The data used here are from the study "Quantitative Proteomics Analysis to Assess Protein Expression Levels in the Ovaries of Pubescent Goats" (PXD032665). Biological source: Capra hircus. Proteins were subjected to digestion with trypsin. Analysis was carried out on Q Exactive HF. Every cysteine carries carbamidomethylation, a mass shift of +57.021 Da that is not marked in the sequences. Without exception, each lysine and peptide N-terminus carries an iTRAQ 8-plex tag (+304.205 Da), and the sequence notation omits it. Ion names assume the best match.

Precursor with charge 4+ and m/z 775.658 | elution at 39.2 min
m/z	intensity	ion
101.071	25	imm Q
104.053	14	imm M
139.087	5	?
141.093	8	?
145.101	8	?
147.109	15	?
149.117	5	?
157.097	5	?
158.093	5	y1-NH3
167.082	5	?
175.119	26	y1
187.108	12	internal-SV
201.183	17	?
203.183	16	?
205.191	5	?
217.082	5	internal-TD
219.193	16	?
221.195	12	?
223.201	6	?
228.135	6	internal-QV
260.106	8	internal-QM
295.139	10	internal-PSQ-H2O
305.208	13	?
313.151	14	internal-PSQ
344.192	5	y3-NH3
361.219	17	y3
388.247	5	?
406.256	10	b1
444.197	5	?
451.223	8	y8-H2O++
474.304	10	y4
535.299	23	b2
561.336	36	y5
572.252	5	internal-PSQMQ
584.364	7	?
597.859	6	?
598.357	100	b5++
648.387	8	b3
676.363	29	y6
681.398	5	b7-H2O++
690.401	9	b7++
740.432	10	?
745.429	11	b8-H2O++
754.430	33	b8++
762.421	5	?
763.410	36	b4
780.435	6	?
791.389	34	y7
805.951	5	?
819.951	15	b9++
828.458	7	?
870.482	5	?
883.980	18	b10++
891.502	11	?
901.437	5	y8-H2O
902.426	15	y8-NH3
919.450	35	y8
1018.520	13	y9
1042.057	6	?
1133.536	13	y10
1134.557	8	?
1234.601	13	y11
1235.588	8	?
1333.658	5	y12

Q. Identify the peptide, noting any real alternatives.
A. TEIDKPSQMQVTDVQDN[Deamidated]SISVR - almost certain, 99%